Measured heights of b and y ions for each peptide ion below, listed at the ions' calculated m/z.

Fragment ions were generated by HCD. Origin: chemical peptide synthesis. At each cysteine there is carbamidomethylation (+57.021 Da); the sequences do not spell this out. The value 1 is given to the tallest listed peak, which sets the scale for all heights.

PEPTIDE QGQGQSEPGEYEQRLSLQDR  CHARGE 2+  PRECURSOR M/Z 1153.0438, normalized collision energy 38
795.897[1.00] y13++;
175.119[0.86] y1;
371.167[0.18] b4;
618.321[0.17] y5;
186.087[0.16] b2;
314.146[0.14] b3;
654.339[0.14] y10++;
731.405[0.14] y6;
531.289[0.10] y4;
860.418[0.10] y14++;
418.204[0.09] y3;
903.935[0.08] y15++;
996.474[0.08] y17++;
1015.564[0.08] y8;
290.146[0.07] y2;
715.301[0.03] b7;
1307.670[0.02] y10;
1590.787[0.02] y13

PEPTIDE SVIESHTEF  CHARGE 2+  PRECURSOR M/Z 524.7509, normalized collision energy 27
862.394[1.00] y7;
187.108[0.62] b2;
749.310[0.41] y6;
431.701[0.35] y7++;
620.267[0.25] y5;
166.086[0.18] y1;
300.192[0.08] b3;
533.235[0.08] y4;
883.416[0.08] b8;
396.177[0.02] y3;
429.234[0.02] b4;
754.373[0.02] b7;
481.235[0.01] y8++

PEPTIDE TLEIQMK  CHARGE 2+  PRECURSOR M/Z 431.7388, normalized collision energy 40
215.139[1.00] b2;
278.153[0.76] y2;
147.113[0.53] y1;
648.339[0.36] y5;
519.296[0.31] y4;
406.212[0.22] y3;
344.182[0.04] b3;
761.423[0.04] y6

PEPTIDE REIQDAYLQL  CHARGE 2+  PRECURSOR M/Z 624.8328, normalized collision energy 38
876.421[1.00] b7;
713.358[0.75] b6;
642.321[0.66] b5;
989.505[0.28] b8;
260.160[0.08] y2;
132.102[0.07] y1;
527.294[0.05] b4;
1117.564[0.05] b9;
321.664[0.04] b5++;
399.235[0.04] b3;
357.182[0.03] b6++;
286.151[0.02] b2;
373.245[0.01] y3

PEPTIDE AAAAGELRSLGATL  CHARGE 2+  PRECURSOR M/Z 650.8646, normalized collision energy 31
214.119[1.00] b3;
1016.573[0.90] y10;
233.150[0.89] y2;
143.081[0.69] b2;
1068.580[0.60] b12;
1087.611[0.45] y11;
830.509[0.33] y8;
940.521[0.31] b10;
285.156[0.26] b4;
997.543[0.24] b11;
1158.648[0.23] y12;
717.425[0.20] y7;
959.552[0.18] y9;
132.102[0.16] y1;
740.405[0.12] b8;
499.275[0.11] b11++;
1169.627[0.09] b13;
827.437[0.08] b9;
471.220[0.07] b6;
534.793[0.07] b12++;
342.177[0.06] b5;
585.317[0.06] b13++;
304.187[0.03] y3;
584.304[0.02] b7

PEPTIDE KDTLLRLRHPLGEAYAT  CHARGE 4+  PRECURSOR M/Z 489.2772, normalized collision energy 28
800.968[1.00] b14++;
534.314[0.84] b14+++;
120.066[0.70] y1;
882.499[0.45] b15++;
173.092[0.24] b3++;
588.669[0.22] b15+++;
765.449[0.16] b13++;
510.635[0.15] b13+++;
191.103[0.13] y2;
612.348[0.13] b16+++;
567.349[0.02] b9++;
672.417[0.01] b11++;
805.462[0.01] y14++

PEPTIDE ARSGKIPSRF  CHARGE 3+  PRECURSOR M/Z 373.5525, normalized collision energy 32
506.272[1.00] y4;
500.294[0.80] b5;
409.219[0.24] y3;
253.640[0.16] y4++;
307.193[0.15] b6++;
372.199[0.14] b4;
228.146[0.06] b2;
250.651[0.03] b5++;
315.178[0.03] b3;
619.356[0.03] y5;
322.187[0.02] y2;
613.378[0.02] b6

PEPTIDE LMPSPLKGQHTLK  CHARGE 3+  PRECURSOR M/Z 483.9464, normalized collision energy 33
511.311[1.00] y9++;
603.354[0.62] y11++;
554.827[0.37] y10++;
683.383[0.26] y6;
811.478[0.21] y7;
1021.615[0.16] y9;
245.132[0.13] b2;
147.113[0.11] y1;
924.562[0.07] y8;
260.197[0.06] y2;
361.245[0.06] y3;
406.243[0.06] y7++;
462.785[0.06] y8++;
498.303[0.06] y4;
668.874[0.05] y12++;
1108.647[0.03] y10;
626.362[0.01] y5

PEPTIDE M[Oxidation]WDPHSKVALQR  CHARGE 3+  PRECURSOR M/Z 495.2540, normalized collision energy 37
801.494[1.00] y7;
586.367[0.78] y5;
487.299[0.75] y4;
518.307[0.62] y9++;
469.780[0.51] y8++;
714.462[0.40] y6;
175.119[0.34] y1;
416.262[0.21] y3;
334.122[0.18] b2;
938.553[0.13] y8;
303.178[0.11] y2;
449.149[0.11] b3;
1035.606[0.06] y9;
401.251[0.05] y7++;
546.202[0.05] b4;
357.735[0.03] y6++;
575.820[0.03] y10++

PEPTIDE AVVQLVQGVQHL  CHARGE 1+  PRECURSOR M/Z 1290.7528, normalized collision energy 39
269.161[1.00] y2;
398.240[0.68] b4;
171.113[0.64] b2;
270.181[0.60] b3;
511.324[0.49] b5;
553.309[0.17] y5;
610.392[0.08] b6;
397.219[0.06] y3;
795.472[0.06] b8;
780.436[0.04] y7;
496.288[0.03] y4

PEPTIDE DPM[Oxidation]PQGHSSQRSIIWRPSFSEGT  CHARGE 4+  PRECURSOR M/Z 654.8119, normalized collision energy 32
120.066[1.00] y1;
177.087[0.51] y2;
753.042[0.45] y20+++;
360.122[0.23] b3;
919.463[0.19] y16++;
213.087[0.18] b2;
1016.503[0.15] y18++;
720.691[0.12] y19+++;
802.054[0.10] y21+++;
814.054[0.10] b21+++;
771.039[0.09] b20+++;
742.029[0.08] b19+++;
768.402[0.05] y13++;
875.947[0.05] y15++;
1080.533[0.05] y19++;
613.311[0.04] y16+++;
832.431[0.04] y14++;
390.161[0.03] b7++;
590.293[0.03] y10++;
987.993[0.03] y17++;
306.130[0.01] y3;
393.162[0.01] y4;
658.998[0.01] y17+++;
693.006[0.01] b18+++

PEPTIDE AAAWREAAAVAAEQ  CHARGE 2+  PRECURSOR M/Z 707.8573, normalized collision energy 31
147.076[1.00] y1;
997.521[0.79] b10;
898.453[0.63] b9;
1068.558[0.56] b11;
1139.596[0.54] b12;
1268.638[0.49] b13;
499.264[0.48] b10++;
276.119[0.30] y2;
534.783[0.26] b11++;
827.416[0.23] b8;
449.730[0.22] b9++;
418.193[0.20] y4;
347.156[0.18] y3;
143.081[0.15] b2;
756.379[0.15] b7;
414.212[0.09] b8++;
517.262[0.07] y5;
556.299[0.06] b5;
685.342[0.06] b6;
570.301[0.03] b12++;
588.299[0.03] y6;
1015.517[0.03] y10;
659.336[0.02] y7

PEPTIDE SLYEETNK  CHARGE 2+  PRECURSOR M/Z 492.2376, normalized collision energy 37
783.352[1.00] y6;
362.203[0.74] y3;
261.156[0.69] y2;
620.289[0.67] y5;
491.246[0.57] y4;
201.123[0.54] b2;
147.113[0.23] y1;
364.187[0.03] b3;
392.180[0.02] y6++;
896.436[0.01] y7